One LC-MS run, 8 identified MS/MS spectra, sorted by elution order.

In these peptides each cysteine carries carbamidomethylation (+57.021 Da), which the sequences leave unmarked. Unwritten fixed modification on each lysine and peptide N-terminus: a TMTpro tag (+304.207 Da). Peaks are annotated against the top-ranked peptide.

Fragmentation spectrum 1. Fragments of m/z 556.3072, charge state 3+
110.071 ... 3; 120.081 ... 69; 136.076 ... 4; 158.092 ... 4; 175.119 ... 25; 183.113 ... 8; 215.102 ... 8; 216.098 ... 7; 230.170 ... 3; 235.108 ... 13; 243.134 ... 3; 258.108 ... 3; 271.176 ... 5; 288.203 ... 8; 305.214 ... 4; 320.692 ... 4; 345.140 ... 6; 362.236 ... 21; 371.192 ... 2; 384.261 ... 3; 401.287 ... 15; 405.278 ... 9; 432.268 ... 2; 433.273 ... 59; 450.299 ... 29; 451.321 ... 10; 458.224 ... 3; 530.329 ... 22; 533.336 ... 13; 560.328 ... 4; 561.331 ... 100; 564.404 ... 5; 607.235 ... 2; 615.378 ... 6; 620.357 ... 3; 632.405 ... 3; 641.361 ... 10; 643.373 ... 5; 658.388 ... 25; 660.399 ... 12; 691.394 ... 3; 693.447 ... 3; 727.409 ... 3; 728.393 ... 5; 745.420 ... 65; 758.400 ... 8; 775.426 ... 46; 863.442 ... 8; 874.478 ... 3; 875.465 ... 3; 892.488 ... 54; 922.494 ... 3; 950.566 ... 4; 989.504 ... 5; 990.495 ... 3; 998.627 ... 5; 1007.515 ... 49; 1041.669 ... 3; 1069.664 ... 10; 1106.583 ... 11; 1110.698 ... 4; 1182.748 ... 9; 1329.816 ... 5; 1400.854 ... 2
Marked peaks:
ion	m/z
y1+ +R	175.119
y2+ +I	288.203
y3+ +L	401.287
y4+ +E	530.329
y5+ +Q	658.388
y6+ +S	745.420
y7+ +F	892.488
y8+ +D	1007.515
y9+ +V	1106.583
b1+ +G	362.236
b2+ +A	433.273
b3+ +Q	561.331
b4+ +V	660.399
b5+ +D	775.426
b6+ +F	922.494
y1-NH3+	158.092
y2-NH3+	271.176
y3-NH3+	384.261
y5-NH3+	641.361
y5-H2O++	320.692
y6-H2O+	727.409
y6-NH3+	728.393
y7-H2O+	874.478
y7-NH3+	875.465
y8-H2O+	989.504
y8-NH3+	990.495
b4-NH3+	643.373
b5-NH3+	758.400
a2+	405.278
a3+	533.336
a4+	632.405
int VD	215.102
int SQ	216.098
int FS	235.108
int EL	243.134
int QE	258.108
int SQE	345.140
int QEL	371.192
int SQEL	458.224
imm F	120.081
tag ion	305.214
Plausible peptides: {"GAQVDFSQELIR": "99%"}
Monoisotopic mass: 1665.9011 Da
Backbone bonds with an ion: 11 of 11

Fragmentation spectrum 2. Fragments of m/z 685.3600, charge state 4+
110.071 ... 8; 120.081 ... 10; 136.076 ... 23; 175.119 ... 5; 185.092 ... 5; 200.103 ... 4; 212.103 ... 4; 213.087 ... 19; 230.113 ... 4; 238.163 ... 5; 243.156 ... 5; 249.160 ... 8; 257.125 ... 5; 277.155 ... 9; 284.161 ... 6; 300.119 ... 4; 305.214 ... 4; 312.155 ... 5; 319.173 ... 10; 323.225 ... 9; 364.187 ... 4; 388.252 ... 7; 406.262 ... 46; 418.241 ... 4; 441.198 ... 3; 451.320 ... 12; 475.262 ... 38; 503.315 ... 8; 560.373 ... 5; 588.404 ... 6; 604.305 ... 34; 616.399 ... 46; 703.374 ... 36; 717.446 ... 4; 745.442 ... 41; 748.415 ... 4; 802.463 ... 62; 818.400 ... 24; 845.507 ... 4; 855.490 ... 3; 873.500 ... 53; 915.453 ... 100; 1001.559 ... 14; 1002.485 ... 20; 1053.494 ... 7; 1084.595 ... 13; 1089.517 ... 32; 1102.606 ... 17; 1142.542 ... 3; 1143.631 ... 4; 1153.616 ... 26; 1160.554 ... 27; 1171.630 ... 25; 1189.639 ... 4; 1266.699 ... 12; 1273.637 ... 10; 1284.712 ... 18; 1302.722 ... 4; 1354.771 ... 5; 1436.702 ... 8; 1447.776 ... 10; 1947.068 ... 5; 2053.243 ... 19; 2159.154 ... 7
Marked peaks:
ion	m/z
y1+ +R	175.119
y3+ +SG	319.173
y4+ +V	418.241
y5+ +G	475.262
y6+ +E	604.305
y7+ +V	703.374
y8+ +D	818.400
y9+ +P	915.453
y10+ +S	1002.485
y11+ +S	1089.517
y12+ +A	1160.554
y13+ +L	1273.637
y14+ +Y	1436.702
b1+ +T	406.262
b2+ +P	503.315
b3+ +L	616.399
b4+ +E	745.442
b5+ +G	802.463
b6+ +A	873.500
b7+ +Q	1001.559
b8+ +T	1102.606
b9+ +S	1189.639
b10+ +I	1302.722
y12-H2O+	1142.542
y21-NH3++	1053.494
b6-H2O+	855.490
b8-H2O+	1084.595
b9-H2O+	1171.630
b10-H2O+	1284.712
b11-H2O+	1447.776
a3+	588.404
a4+	717.446
a6+	845.507
int SP	185.092
int AQ	200.103
int QT-H2O	212.103
int PD	213.087
int QT	230.113
int IY-CO	249.160
int GAQ	257.125
int IY	277.155
int SPD	300.119
int PDV	312.155
int SIY	364.187
int PDVE	441.198
imm Y	136.076
tag ion	305.214
Plausible peptides: {"TPLEGAQTSIYLASSPDVEGVSGR": "99%"}
Monoisotopic mass: 2737.4095 Da
Backbone bonds with an ion: 22 of 23

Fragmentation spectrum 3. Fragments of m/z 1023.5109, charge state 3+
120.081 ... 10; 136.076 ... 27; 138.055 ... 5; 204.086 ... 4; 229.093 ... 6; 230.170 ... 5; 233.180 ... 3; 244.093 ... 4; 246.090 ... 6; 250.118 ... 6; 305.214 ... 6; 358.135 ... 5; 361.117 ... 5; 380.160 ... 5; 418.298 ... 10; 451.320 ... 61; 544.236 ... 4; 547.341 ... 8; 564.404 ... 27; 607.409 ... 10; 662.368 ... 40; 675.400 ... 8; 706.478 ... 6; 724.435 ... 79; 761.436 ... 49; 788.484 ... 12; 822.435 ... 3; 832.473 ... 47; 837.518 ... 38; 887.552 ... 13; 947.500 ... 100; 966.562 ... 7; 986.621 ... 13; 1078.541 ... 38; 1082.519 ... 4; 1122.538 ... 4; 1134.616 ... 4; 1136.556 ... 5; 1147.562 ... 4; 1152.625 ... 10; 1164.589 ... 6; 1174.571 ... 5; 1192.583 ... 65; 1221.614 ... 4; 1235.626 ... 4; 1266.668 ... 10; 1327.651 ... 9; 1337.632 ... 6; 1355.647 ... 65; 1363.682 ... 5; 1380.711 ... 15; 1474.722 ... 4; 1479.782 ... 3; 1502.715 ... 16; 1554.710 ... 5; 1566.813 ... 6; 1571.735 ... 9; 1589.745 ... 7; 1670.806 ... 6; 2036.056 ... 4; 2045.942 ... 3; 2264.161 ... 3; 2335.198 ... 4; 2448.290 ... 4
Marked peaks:
ion	m/z
y1+ +K	451.320
y2+ +I	564.404
y3+ +C	724.435
y4+ +I	837.518
y5+ +E	966.562
y7+ +EG	1152.625
y8+ +N	1266.668
y9+ +N	1380.711
y10+ +V	1479.782
y11+ +S	1566.813
b1+ +L	418.298
b2+ +E	547.341
b3+ +D	662.368
b4+ +V	761.436
b5+ +A	832.473
b6+ +D	947.500
b7+ +M	1078.541
b8+ +N	1192.583
b9+ +Y	1355.647
b10+ +F	1502.715
b11+ +S	1589.745
b15+	2045.942
y7-H2O+	1134.616
y9-NH3+	1363.682
b8-H2O+	1174.571
b9-H2O+	1337.632
b11-H2O+	1571.735
b12-H2O+	1670.806
a8+	1164.589
a9+	1327.651
a10+	1474.722
int NN	229.093
int NE	244.093
int MN	246.090
int NNE	358.135
int DMN	361.117
imm F	120.081
imm Y	136.076
tag ion	305.214
Plausible peptides: {"LEDVADMNYFSVNNEGEICIK": "99%"}
Monoisotopic mass: 3067.5128 Da
Backbone bonds with an ion: 20 of 20

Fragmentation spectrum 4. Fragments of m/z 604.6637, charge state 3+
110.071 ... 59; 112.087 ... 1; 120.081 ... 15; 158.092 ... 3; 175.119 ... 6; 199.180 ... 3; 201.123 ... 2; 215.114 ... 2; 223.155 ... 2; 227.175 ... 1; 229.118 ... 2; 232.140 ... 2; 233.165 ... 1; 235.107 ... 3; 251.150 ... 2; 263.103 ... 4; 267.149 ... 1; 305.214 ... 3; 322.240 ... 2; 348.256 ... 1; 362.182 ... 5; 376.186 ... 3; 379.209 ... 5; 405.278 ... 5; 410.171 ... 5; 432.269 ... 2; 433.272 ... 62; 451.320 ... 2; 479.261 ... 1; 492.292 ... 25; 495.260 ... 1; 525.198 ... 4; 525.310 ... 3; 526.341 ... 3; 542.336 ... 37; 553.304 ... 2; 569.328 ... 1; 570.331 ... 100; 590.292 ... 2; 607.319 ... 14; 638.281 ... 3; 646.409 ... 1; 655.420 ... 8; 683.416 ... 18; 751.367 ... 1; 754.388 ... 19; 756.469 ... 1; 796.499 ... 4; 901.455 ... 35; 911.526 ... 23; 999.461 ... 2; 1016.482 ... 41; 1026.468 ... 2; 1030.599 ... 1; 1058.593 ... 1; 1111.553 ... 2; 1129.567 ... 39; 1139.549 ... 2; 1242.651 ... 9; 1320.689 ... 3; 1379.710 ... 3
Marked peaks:
ion	m/z
y1+ +R	175.119
y2+ +G	232.140
y3+ +F	379.209
y4+ +I	492.292
y5+ +D	607.319
y6+ +F	754.388
y7+ +F	901.455
y8+ +D	1016.482
y9+ +L	1129.567
y10+ +L	1242.651
y11+ +H	1379.710
b1+ +Q	433.272
b2+ +H	570.331
b3+ +L	683.416
b4+ +L	796.499
b5+ +D	911.526
b6+ +F	1058.593
b8+ +FD	1320.689
y1-NH3+	158.092
y2-NH3+	215.114
y3-NH3+	362.182
y5-NH3+	590.292
y8-NH3+	999.461
y9-H2O+	1111.553
b2-NH3+	553.304
a1+	405.278
a2+	542.336
a3+	655.420
a6+	1030.599
int LL-CO	199.180
int LD-CO	201.123
int HL-CO	223.155
int LL	227.175
int LD	229.118
int DF-CO	235.107
int HL	251.150
int DF	263.103
int LDF	376.186
int DFF	410.171
int HLLD	479.261
int DFFD	525.198
imm H	110.071
imm R-NH3	112.087
imm F	120.081
tag ion	305.214
Plausible peptides: {"QHLLDFFDIFGR": "99%"}
Monoisotopic mass: 1810.9691 Da
Backbone bonds with an ion: 11 of 11

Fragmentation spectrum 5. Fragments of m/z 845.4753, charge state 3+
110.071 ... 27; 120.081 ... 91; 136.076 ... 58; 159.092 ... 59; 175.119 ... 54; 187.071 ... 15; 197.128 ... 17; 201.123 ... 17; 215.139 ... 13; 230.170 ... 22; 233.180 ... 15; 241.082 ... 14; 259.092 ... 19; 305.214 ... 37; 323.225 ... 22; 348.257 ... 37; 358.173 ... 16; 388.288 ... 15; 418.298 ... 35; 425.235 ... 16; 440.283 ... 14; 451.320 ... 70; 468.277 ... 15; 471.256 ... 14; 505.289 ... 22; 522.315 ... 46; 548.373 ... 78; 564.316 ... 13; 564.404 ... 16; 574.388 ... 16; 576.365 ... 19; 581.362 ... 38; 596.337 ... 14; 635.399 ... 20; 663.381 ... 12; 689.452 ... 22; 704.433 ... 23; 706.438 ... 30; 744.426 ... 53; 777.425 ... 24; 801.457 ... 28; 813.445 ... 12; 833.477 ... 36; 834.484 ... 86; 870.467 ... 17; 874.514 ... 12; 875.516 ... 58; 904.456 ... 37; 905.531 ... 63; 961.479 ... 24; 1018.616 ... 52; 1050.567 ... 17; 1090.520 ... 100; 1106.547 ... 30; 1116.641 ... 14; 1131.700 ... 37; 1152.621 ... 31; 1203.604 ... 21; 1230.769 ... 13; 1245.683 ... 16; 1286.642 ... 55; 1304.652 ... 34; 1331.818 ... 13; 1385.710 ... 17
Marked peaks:
ion	m/z
y1+ +R	175.119
y4+ +PLH	522.315
y5+ +I	635.399
y6+ +A	706.438
y8+ +AQ	905.531
y9+ +L	1018.616
y10+ +L	1131.700
y11+ +V	1230.769
y12+ +T	1331.818
b1+ +Y	468.277
b2+ +L	581.362
b3+ +Y	744.426
b4+ +C	904.456
b5+ +G	961.479
b6+ +E	1090.520
b7+ +L	1203.604
b8+ +T	1304.652
y4-NH3+	505.289
b8-H2O+	1286.642
b9-H2O+	1385.710
a1+	440.283
int GE	187.071
int LT-H2O	197.128
int TV	201.123
int LT	215.139
imm H	110.071
imm Y	136.076
tag ion	305.214
Plausible peptides: {"YLYCGELTVLLAQAIPLHR": "99%"}
Monoisotopic mass: 2533.4051 Da
Backbone bonds with an ion: 15 of 18

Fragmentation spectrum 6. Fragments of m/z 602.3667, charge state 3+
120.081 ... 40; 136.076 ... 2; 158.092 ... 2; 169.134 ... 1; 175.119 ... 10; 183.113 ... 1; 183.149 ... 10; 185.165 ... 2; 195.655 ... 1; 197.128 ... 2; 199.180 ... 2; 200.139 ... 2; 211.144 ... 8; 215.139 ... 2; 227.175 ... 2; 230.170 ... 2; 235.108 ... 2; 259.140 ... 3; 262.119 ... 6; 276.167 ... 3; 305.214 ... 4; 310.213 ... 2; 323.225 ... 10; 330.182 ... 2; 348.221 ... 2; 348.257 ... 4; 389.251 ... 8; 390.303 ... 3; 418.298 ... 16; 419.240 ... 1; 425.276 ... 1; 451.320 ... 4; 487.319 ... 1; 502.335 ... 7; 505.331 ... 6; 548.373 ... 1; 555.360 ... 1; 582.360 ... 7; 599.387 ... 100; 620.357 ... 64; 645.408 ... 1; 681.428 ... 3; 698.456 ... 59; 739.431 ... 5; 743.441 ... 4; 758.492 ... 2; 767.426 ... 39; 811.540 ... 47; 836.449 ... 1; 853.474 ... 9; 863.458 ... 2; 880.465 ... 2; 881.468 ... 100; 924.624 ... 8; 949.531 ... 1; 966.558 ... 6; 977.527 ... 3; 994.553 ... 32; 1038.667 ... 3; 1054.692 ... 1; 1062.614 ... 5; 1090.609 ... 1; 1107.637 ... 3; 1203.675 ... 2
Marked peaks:
ion	m/z
y1+ +R	175.119
y2+ +T	276.167
y3+ +L	389.251
y4+ +I	502.335
y5+ +P	599.387
y6+ +V	698.456
y7+ +I	811.540
y8+ +L	924.624
y9+ +N	1038.667
b1+ +I	418.298
b2+ +S	505.331
b3+ +D	620.357
b4+ +F	767.426
b5+ +N	881.468
b6+ +L	994.553
b7+ +I	1107.637
y1-NH3+	158.092
y2-NH3+	259.140
y5-NH3+	582.360
y6-NH3+	681.428
b2-H2O+	487.319
b5-H2O+	863.458
b6-NH3+	977.527
b7-NH3+	1090.609
a1+	390.303
a4+	739.431
a5+	853.474
a6+	966.558
int VP-CO	169.134
int PI-CO	183.149
int VP	197.128
int LI-CO	199.180
int PI	211.144
int LT	215.139
int LI	227.175
int FN	262.119
int IVP	310.213
int PILT	425.276
imm F	120.081
tag ion	305.214
Plausible peptides: {"ISDFNLIVPILTR": "99%"}
Monoisotopic mass: 1804.0783 Da
Backbone bonds with an ion: 12 of 12

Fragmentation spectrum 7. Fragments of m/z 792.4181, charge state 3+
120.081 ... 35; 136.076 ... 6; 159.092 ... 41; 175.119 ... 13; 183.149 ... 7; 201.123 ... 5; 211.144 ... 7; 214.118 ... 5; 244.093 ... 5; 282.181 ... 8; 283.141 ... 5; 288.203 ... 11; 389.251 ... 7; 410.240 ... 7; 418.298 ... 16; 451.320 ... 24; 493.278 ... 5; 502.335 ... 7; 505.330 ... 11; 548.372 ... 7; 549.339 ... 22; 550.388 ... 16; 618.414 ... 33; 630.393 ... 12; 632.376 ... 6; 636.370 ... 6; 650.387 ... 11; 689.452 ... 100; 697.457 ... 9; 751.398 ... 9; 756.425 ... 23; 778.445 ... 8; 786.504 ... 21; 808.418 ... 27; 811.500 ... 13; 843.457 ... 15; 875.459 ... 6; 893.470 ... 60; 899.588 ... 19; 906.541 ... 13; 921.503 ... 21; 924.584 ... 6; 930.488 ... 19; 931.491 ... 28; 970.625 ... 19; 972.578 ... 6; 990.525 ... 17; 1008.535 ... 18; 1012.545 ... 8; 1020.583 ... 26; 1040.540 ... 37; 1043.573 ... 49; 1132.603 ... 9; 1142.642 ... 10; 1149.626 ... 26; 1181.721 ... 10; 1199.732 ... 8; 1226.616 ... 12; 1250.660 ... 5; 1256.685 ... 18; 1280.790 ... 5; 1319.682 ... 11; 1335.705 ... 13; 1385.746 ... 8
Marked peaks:
ion	m/z
y1+ +R	175.119
y2+ +L	288.203
y3+ +T	389.251
y4+ +L	502.335
y5+ +Q	630.393
y7+ +LY	906.541
y8+ +N	1020.583
y9+ +E	1149.626
y10+ +W	1335.705
b1+ +L	418.298
b2+ +M	549.339
b3+ +T	650.387
b4+ +Q	778.445
b5+ +D	893.470
b6+ +F	1040.540
b7+ +W	1226.616
y9-NH3+	1132.603
b3-H2O+	632.376
b5-H2O+	875.459
a6+	1012.545
imm F	120.081
imm Y	136.076
imm W	159.092
Plausible peptides: {"LMTQDFWENLYQLTLR": "99%"}
Monoisotopic mass: 2374.2316 Da
Backbone bonds with an ion: 14 of 15

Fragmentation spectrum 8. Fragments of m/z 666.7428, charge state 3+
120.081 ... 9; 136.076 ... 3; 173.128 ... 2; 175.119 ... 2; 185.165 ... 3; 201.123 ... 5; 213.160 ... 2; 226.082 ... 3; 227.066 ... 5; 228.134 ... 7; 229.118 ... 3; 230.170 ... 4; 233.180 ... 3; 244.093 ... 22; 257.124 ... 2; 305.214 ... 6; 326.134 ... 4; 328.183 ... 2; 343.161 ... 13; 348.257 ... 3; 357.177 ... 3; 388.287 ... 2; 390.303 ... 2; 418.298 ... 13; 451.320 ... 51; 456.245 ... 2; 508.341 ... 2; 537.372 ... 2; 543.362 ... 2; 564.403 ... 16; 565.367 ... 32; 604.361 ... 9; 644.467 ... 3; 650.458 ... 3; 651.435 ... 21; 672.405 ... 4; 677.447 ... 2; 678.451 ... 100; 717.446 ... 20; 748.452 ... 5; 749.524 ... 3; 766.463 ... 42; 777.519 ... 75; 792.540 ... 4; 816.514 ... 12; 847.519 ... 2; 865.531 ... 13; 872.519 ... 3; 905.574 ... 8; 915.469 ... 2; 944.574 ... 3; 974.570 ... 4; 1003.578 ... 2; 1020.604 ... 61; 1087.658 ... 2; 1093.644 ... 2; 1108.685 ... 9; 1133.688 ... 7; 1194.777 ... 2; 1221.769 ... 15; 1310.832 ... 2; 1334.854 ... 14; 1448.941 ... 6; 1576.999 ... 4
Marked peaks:
ion	m/z
y1+ +K	451.320
y2+ +L	564.403
y3+ +S	651.435
y4+ +D	766.463
y5+ +V	865.531
y7+ +DL	1093.644
b1+ +L	418.298
b2+ +F	565.367
b3+ +L	678.451
b4+ +V	777.519
b5+ +Q	905.574
b6+ +D	1020.604
b7+ +L	1133.688
y4-H2O+	748.452
y5-H2O+	847.519
b6-NH3+	1003.578
a1+	390.303
a2+	537.372
a3+	650.458
a4+	749.524
int SL-CO	173.128
int LV-CO	185.165
int SL	201.123
int LV	213.160
int VQ	228.134
int DL	229.118
int QD	244.093
int VQD	343.161
int QDL	357.177
int LVQD	456.245
imm F	120.081
tag ion	305.214
Plausible peptides: {"LFLVQDLVDSLK": "99%"}
Monoisotopic mass: 1997.2058 Da
Backbone bonds with an ion: 11 of 11

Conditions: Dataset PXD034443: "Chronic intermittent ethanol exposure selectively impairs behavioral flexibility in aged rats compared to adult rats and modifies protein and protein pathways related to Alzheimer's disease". Taxon: Rattus norvegicus. Sample details: material: hippocampus; time: aged (70 weeks old at start); tmt mix: ethanol gavage and water gavage rats; fraction: 21. Protease for the digest: trypsin. The spectra were recorded on Q Exactive HF.